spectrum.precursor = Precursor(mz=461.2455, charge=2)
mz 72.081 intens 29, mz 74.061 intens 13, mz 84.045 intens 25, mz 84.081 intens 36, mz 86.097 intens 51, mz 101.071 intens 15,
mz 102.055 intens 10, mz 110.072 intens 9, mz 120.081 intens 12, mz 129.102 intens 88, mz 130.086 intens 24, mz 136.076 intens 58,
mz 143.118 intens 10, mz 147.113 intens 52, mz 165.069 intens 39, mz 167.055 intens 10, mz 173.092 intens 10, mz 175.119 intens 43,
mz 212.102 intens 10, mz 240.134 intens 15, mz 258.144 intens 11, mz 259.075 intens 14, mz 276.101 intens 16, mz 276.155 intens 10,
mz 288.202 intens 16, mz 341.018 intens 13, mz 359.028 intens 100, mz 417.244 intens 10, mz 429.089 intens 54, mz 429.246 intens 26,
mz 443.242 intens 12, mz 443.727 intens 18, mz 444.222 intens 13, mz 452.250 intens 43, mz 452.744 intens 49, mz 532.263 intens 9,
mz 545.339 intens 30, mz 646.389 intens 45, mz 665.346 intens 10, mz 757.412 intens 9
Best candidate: M[Oxidation]QTSAVIR (confident)
Modified residues: oxidation on M1 | Formula: C37H68N12O13S | Calculated mass: 920.4750 Da | Share of listed intensity explained: 34% | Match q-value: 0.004 | Measured neutral mass: 920.476 Da | Residues the ladder does not order: M1-Q2, S4-V6
Peaks accounted for: imm(V) 72.081, imm(T) 74.061, imm(Q-NH3) 84.045, imm(L/I) 86.097, imm(Q) 101.071, y1 175.119, b2-CH4SO 212.102, SAV-H2O internal 240.134, SAV internal 258.144, b2-NH3 259.075, b2 276.101, y2 288.202, p-CH4SO++ 429.246, y5 545.339, y6 646.389, y7-NH3 757.412

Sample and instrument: Enzymatic digestion was performed using trypsin.